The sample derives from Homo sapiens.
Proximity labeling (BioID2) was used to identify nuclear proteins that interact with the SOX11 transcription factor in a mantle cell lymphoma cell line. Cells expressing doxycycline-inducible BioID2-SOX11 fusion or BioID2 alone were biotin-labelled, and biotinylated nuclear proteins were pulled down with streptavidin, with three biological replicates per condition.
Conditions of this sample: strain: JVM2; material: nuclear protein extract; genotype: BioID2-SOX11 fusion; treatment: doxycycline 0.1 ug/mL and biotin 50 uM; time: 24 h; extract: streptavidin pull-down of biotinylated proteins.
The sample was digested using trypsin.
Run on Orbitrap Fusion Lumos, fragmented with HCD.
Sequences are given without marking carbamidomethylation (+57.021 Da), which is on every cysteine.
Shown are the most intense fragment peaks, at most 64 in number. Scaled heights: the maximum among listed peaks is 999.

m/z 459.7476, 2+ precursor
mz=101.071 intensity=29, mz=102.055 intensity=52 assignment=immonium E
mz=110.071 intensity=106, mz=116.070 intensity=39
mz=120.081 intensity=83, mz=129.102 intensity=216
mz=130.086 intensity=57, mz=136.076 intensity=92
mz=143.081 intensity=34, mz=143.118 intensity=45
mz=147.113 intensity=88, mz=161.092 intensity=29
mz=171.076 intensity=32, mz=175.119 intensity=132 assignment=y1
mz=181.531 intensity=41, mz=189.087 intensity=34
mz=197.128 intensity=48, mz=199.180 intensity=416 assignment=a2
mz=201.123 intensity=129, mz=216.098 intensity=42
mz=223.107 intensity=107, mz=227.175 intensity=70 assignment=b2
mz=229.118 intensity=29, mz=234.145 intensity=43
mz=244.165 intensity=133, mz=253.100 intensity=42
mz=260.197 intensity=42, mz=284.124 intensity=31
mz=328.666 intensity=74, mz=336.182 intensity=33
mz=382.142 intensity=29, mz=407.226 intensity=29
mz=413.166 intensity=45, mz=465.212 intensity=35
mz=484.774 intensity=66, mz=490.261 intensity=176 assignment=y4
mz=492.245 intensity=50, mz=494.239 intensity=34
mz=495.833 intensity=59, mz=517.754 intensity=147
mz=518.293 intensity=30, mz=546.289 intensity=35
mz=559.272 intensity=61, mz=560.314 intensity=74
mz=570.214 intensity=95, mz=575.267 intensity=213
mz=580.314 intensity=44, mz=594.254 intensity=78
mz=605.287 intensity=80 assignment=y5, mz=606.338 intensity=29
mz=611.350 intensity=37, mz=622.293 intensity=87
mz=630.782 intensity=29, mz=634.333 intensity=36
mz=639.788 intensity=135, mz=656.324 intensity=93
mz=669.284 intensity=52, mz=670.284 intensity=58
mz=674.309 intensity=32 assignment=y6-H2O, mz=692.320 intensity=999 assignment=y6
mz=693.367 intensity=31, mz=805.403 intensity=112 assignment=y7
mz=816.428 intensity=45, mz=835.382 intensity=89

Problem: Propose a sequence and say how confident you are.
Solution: LISDSVER
Match probability: 99%

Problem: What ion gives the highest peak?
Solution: That's y6 at m/z 692.320, in other words the last 6 residues (SDSVER), charge 1+.